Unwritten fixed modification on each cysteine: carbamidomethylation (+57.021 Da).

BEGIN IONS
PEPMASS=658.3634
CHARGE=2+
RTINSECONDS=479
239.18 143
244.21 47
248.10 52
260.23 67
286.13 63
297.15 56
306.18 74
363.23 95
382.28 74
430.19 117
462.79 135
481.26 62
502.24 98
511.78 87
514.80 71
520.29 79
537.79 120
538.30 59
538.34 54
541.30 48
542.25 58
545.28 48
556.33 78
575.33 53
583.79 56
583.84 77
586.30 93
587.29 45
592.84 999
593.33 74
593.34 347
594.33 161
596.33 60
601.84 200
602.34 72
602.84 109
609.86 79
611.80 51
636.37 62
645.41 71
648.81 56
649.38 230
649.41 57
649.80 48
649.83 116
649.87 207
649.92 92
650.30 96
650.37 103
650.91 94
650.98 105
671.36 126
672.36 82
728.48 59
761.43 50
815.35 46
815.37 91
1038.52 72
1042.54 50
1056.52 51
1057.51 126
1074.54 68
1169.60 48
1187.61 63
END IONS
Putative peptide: KLANEDKEQKL
Probability correct: 99%
Elemental formula: C56H98N16O20 | Error: -1.6 ppm | Explained intensity: 34% | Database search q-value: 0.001
Ions assigned: y2 (260.23), y8++ (502.24), y9++ (537.79), b5-H2O (538.30), b5 (556.33), b10++ (592.84), y5 (645.41), p-H2O++ (649.38), b6 (671.36), b9-H2O (1038.52), y9-NH3 (1057.51), y9 (1074.54), y10-H2O (1169.60), y10 (1187.61)

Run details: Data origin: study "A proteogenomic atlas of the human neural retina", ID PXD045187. The sample material stems from Homo sapiens. The sample: material: neural retina; clinical group: healthy (no visual impairment). Digest: chymotrypsin. The spectra were recorded on timsTOF Pro 2. Fragment masses are of low resolution, good to about 0.5 m/z.